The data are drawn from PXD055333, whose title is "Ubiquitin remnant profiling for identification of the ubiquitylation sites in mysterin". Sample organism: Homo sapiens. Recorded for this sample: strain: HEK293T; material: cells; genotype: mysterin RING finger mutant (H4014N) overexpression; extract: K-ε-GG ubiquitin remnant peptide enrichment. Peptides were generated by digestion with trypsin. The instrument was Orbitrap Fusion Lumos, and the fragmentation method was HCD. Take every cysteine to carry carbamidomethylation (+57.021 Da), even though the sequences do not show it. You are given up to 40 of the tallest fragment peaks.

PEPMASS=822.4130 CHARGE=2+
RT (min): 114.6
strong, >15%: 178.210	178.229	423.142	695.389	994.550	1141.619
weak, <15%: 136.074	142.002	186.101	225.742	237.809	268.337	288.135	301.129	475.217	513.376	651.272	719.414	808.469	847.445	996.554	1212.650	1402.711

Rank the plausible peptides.
GWGMAFWIPFIYR
Match probability: 99%

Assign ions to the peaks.
y5 = 695.39; y6 = 808.47; y7 = 994.55; y8 = 1141.62; y9 = 1212.65; b3 = 301.13; Y immonium = 136.07

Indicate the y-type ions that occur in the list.
y5, y6, y7, y8 and y9.